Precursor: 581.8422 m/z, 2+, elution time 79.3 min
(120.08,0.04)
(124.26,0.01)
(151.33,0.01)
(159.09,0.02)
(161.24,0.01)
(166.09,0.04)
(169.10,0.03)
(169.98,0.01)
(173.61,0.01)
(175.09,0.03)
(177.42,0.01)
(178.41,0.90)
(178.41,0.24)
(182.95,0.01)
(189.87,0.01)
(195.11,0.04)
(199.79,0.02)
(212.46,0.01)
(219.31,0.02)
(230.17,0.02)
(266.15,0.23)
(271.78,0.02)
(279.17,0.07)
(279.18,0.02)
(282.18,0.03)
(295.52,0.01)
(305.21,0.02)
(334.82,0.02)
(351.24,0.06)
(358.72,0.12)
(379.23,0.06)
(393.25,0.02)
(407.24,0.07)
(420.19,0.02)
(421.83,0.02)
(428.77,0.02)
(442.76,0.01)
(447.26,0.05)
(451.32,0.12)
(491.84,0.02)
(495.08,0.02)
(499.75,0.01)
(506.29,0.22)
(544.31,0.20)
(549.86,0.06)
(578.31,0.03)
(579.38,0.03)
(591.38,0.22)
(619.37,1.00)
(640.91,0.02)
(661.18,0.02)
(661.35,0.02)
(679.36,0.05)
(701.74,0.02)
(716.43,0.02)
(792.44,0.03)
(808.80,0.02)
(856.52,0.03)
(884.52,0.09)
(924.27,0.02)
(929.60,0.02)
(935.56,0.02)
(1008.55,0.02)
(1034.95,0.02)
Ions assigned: {"y1": 166.09, "y2": 279.17, "y4": 447.26, "y5": 544.31, "b3": 506.29, "b4": 619.37, "b5": 716.43, "b7": 884.52, "a4": 591.38, "a7": 856.52, "int PPA": 266.15, "int PAL": 282.18, "int LPPA": 379.23, "imm. F": 120.08, "whole tag": 305.21}
Candidate: [TMTpro]-GSGLPPALF
How sure: 0.95
Formula: C49[13C]7H88N10[15N]2O14 | Precursor error: -1.7 ppm | Cleavages seen: 5 of 8 | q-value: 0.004 | Termini: one end was not made by the enzyme

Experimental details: The sample was taken from Homo sapiens. Digestion was done with trypsin. The fragmentation method was HCD, and the measurements were made on Orbitrap Fusion Lumos.